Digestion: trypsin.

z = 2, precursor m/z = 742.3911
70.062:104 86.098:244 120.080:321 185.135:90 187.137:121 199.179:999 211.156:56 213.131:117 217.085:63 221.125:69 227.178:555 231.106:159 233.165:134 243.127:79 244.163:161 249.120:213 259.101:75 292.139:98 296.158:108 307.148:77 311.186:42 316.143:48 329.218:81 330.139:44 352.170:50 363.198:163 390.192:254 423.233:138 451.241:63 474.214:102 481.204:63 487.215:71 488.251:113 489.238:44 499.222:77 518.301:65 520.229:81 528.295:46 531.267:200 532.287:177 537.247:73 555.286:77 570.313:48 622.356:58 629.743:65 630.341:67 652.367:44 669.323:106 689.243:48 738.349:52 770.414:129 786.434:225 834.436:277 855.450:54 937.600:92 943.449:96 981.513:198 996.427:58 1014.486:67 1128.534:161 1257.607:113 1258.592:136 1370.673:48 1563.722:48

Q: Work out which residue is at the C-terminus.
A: Lysine, i.e. K.

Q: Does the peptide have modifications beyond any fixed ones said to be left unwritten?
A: Negative.

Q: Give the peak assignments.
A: y2 +PK = 244.163, y5 +SEA = 531.267, y6 +V = 630.341, y8 +GF = 834.436, y9 +F = 981.513, y10 +F = 1128.534, y11 +E = 1257.607, y12 +I = 1370.673, b2 +LI = 227.178, a2 = 199.179, internal SE = 217.085, internal IE = 243.127, internal VSE = 316.143, internal EFFG = 481.204, internal FFGF = 499.222, imm L/I = 86.098, imm F = 120.080, y11 M+1 = 1258.592

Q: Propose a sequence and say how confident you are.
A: {"LIEFFGFVSEAPK": 0.99}

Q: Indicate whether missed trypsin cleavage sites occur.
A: None were missed.

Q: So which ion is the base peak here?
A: The peak at m/z 199.179 is a2: the first 2 residues (LI), charge 1+, minus CO.